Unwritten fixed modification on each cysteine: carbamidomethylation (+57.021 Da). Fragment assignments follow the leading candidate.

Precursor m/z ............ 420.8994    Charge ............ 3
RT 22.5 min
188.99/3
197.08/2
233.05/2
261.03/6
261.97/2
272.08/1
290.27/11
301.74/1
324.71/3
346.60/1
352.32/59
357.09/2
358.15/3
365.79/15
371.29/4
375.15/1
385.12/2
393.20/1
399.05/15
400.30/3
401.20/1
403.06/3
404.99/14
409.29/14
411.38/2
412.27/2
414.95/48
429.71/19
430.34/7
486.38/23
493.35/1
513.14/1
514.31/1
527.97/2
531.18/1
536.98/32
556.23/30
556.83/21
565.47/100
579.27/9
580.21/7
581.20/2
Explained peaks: 429.71 = y8++ | 486.38 = y9++ +L | 536.98 = y10++ +T | 565.47 = y11++ +G | 188.99 = b2+ +MG | 290.27 = b3+ +T | 403.06 = b4+ +L | 385.12 = b4-H2O+ | 365.79 = y7++ or b8++ | 414.95 = parent-H2O+++
Proposed sequence: MGTLQGAALRSR, high, 99%
Modified residues: none
Chemical formula: C51H93N19O16S
Theoretical neutral mass: 1259.6768 Da
Precursor mass error: -0.4 ppm
Intensity explained: 54%
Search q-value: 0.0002
Precursor neutral mass: 1259.676 Da
Stretches of unproven order: Q5-R12

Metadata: Conditions of this sample: run type: standard; material: synthetic tryptic peptide pool. MS instrument: Orbitrap Fusion ETD | fragmentation: CID. MS2 resolution: low (0.5 m/z tolerance). Source: synthetic peptides.